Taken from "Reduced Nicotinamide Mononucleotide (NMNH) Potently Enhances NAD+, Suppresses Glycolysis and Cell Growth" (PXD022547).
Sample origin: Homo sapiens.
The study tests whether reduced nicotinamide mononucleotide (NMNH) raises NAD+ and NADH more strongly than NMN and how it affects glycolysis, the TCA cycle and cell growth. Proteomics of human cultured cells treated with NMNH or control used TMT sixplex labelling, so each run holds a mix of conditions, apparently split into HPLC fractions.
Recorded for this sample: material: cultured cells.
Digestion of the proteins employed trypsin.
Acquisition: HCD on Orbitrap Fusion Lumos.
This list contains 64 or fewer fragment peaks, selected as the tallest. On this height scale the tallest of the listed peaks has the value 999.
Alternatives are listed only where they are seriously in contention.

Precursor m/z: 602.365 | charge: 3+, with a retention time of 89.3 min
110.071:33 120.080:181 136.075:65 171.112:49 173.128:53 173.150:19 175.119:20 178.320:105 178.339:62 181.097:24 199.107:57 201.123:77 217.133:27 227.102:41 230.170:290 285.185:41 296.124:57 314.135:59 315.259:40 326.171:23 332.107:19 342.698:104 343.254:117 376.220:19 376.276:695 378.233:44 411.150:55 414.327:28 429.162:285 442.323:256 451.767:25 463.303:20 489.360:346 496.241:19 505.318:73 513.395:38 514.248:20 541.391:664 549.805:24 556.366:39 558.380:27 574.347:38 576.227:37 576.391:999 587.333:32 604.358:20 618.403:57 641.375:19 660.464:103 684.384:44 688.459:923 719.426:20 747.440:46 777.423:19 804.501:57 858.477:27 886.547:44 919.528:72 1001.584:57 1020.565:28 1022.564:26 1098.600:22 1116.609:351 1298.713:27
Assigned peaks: 376.28 is y1 +K(+229.16) | 489.36 is y2 +L | 576.39 is y3 +S | 804.50 is y5 +DI | 919.53 is y6 +D | 343.25 is b1 +(+229.16)-L | 442.32 is b2 +V | 541.39 is b3 +V | 688.46 is b4 +F | 1001.58 is b7 +PTD | 1116.61 is b8 +D | 558.38 is y3-H2O | 1098.60 is b8-H2O | 1298.71 is b10-H2O | 315.26 is a1 | 414.33 is a2 | 513.40 is a3 | 660.46 is a4 | 171.11 is internal-PT-CO | 173.13 is internal-IS-CO | 181.10 is internal-PT-H2O | 199.11 is internal-PT | 201.12 is internal-IS | 296.12 is internal-PTD-H2O | 314.14 is internal-PTD | 332.11 is internal-TDD | 429.16 is internal-PTDD | 120.08 is Imm-F | 230.17 is intact tag
Putative peptide: (+229.16)-LVVFPTDDISLK(+229.16)
Estimated probability: 99%
Mods: a TMT 6/10/11-plex tag on the N-terminus and a TMT 6/10/11-plex tag on K12; Organism: Homo sapiens; Precursor neutral mass: 1804.073 Da; Residues whose order the peaks leave open: P5-T6